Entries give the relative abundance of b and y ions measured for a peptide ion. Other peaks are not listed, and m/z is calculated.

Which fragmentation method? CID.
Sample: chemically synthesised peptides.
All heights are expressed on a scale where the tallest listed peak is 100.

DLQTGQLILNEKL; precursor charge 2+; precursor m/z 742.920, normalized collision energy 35
229.118;2% "b2"
260.197;14% "y2"
357.177;9% "b3"
389.239;13% "y3"
458.225;13% "b4"
485.800;15% "y8^2"
503.282;78% "y4"
514.311;2% "y9^2"
515.246;6% "b5"
616.366;100% "y5"
628.864;55% "y11^2"
643.305;15% "b6"
677.372;24% "b12^2"
685.406;7% "y12^2"
729.451;35% "y6"
756.389;26% "b7"
842.535;21% "y7"
869.473;70% "b8"
970.593;10% "y8"
982.557;67% "b9"
1027.615;31% "y9"
1096.600;17% "b10"
1128.662;38% "y10"
1225.642;39% "b11"
1256.721;3% "y11"
1353.737;1% "b12"

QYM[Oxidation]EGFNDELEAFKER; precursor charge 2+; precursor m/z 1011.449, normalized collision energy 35
432.257;25% "y3"
579.325;38% "y4"
650.362;75% "y5"
727.849;62% "y12^2"
779.405;38% "y6"
792.370;12% "y13^2"
865.888;25% "y14^2"
892.489;38% "y7"
947.420;12% "y15^2"
1021.531;100% "y8"
1136.558;25% "y9"
1250.601;50% "y10"
1397.670;12% "y11"
1454.691;38% "y12"
1583.734;12% "y13"

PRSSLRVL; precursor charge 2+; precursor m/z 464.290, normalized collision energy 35
231.170;5% "y2"
254.161;23% "b2"
341.193;44% "b3"
349.209;100% "b6^2"
387.271;5% "y3"
398.743;33% "b7^2"
415.764;13% "y7^2"
428.225;5% "b4"
500.355;5% "y4"
541.309;10% "b5"
587.388;8% "y5"
674.420;67% "y6"
796.479;3% "b7"

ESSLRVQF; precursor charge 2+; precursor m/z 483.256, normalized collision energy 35
166.086;100% "y1"
217.082;5% "b2"
294.145;45% "y2"
304.114;3% "b3"
331.703;15% "y5^2"
336.687;10% "b6^2"
375.219;7% "y6^2"
393.213;29% "y3"
400.717;70% "b7^2"
417.198;4% "b4"
418.735;8% "y7^2"
549.314;38% "y4"
573.299;8% "b5"
662.398;5% "y5"
672.367;12% "b6"
749.430;18% "y6"
800.426;58% "b7"

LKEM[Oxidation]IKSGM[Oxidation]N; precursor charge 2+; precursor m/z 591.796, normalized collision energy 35
242.186;26% "b2"
337.118;3% "y3"
371.229;12% "b3"
406.686;3% "y7^2"
424.150;15% "y4"
471.207;6% "y8^2"
518.264;24% "b4"
525.770;100% "b9^2"
535.254;56% "y9^2"
552.245;44% "y5"
631.348;24% "b5"
665.329;9% "y6"
759.443;18% "b6"
812.364;15% "y7"
941.407;56% "y8"

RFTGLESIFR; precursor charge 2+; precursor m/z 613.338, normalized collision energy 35
175.119;9% "y1"
304.177;6% "b2"
322.187;9% "y2"
396.206;6% "b7^2"
435.271;6% "y3"
461.753;6% "y8^2"
462.246;9% "b4"
522.303;100% "y4"
575.330;22% "b5"
651.346;9% "y5"
704.373;81% "b6"
764.430;6% "y6"
791.405;28% "b7"
821.452;19% "y7"
904.489;59% "b8"
922.499;34% "y8"
1051.557;53% "b9"
1069.568;56% "y9"

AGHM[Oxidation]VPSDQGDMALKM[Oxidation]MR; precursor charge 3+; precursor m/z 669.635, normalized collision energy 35
266.125;8% "b3"
306.159;4% "y2"
348.660;4% "b7^2"
383.209;8% "y6^2"
406.174;9% "b8^2"
413.160;17% "b4"
448.729;25% "y7^2"
453.195;15% "y3"
470.203;8% "b9^2"
506.243;9% "y8^2"
512.229;32% "b5"
534.754;4% "y9^2"
556.227;26% "b11^2"
581.290;19% "y4"
598.783;34% "y10^2"
609.281;8% "b6"
621.748;8% "b12^2"
656.296;8% "y11^2"
657.266;34% "b13^2"
694.374;13% "y5"
696.313;6% "b7"
699.812;4% "y12^2"
713.808;4% "b14^2"
748.339;100% "y13^2"
765.411;25% "y6"
777.856;2% "b15^2"
797.873;42% "y14^2"
811.340;9% "b8"
871.391;32% "y15^2"
896.451;8% "y7"
916.894;8% "b17^2"
939.399;6% "b9"
996.420;4% "b10"
1011.478;6% "y8"
1068.500;2% "y9"
1111.447;8% "b11"

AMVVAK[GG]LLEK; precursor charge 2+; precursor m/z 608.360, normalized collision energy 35
203.085;22% "b2"
276.155;21% "y2"
302.153;35% "b3"
357.702;2% "b6^2"
372.734;17% "y5^2"
389.239;24% "y3"
401.222;14% "b4"
408.253;3% "y6^2"
457.787;14% "y7^2"
470.786;2% "b8^2"
472.259;12% "b5"
502.324;28% "y4"
507.321;54% "y8^2"
572.842;7% "y9^2"
714.397;17% "b6"
744.461;47% "y5"
815.499;100% "y6"
827.481;23% "b7"
914.567;78% "y7"
940.565;41% "b8"
1013.635;28% "y8"
1069.607;31% "b9"